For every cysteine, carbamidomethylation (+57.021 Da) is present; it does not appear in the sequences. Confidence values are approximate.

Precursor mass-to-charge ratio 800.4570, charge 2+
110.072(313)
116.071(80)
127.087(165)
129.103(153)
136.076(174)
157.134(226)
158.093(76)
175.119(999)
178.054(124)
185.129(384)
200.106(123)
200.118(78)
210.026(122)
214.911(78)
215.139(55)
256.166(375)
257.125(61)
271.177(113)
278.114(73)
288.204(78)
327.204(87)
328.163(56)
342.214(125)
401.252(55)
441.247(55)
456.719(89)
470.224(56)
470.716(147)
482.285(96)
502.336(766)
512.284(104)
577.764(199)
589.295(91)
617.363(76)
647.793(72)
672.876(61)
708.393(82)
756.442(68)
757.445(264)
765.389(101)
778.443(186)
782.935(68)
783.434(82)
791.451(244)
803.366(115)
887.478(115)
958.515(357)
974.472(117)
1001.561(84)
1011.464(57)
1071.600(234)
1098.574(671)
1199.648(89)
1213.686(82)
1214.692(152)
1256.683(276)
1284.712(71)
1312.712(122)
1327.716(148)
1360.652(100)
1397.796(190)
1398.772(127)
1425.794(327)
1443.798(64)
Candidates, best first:
1. ALAAGQIAMRDTLLR (confidence 0.99)
Calculated monoisotopic mass: 1598.8926 Da; Matched intensity: 61%; Bond coverage: 8 of 14; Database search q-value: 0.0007; Protein's organism: Candidatus Nitrospira
Peak assignments: 157.134 -> a2+, 158.093 -> y1-NH3+, 175.119 -> y1+, 185.129 -> b2+, 215.139 -> internal TL, 256.166 -> b3+, 257.125 -> internal AGQ, 271.177 -> y2-NH3+, 288.204 -> y2+, 327.204 -> b4+, 328.163 -> internal AAGQ, 502.336 -> y4+, 512.284 -> b6+, 617.363 -> y5+, 672.876 -> y12++, 708.393 -> y13++, 756.442 -> y6-NH3+, 791.451 -> parent-H2O++, 887.478 -> y7-NH3+, 958.515 -> y8-NH3+, 1071.600 -> y9-NH3+, 1098.574 -> b11+, 1256.683 -> y11-NH3+, 1284.712 -> a13+, 1312.712 -> b13+, 1327.716 -> y12-NH3+, 1397.796 -> a14+, 1425.794 -> b14+

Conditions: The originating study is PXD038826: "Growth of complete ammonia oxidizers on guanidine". This sample is of Candidatus Nitrospira inopinata origin. Digested with trypsin. The instrument in this experiment was Q Exactive HF; ions were fragmented by HCD.